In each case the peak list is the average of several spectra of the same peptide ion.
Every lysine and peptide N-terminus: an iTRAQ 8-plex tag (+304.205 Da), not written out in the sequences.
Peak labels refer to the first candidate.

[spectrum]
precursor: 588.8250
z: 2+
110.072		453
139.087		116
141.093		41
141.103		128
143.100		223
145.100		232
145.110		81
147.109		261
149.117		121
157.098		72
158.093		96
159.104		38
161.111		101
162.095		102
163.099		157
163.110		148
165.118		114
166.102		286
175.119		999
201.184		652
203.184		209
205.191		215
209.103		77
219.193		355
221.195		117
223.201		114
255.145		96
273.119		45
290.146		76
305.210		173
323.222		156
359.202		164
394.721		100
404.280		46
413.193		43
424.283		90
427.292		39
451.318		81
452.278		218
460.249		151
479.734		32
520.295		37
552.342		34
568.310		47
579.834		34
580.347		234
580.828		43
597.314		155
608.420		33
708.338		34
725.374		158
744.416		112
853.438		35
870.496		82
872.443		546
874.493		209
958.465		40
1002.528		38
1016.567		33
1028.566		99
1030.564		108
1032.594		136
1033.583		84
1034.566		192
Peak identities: immonium H (110.072); y1-NH3 (158.093); y1 (175.119); y2-NH3 (273.119); y2 (290.146); cleaved tag (305.210); b4^2 (394.721); a1 (424.283); b1 (452.278); y4 (460.249); a2 (552.342); precursor-H2O^2 (579.834); b2 (580.347); y5 (597.314); y6-NH3 (708.338); y6 (725.374); b5-NH3 (870.496); b6 (1002.528)
Top candidate: FQHAVDR, probability 99%
Mods: only the fixed ones; Molecular formula: C45[13C]7H81N16[15N]O14; Theoretical neutral mass: 1175.6354 Da; Matched intensity: 33%

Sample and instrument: Sample origin: Escherichia coli. The fragments were produced by HCD.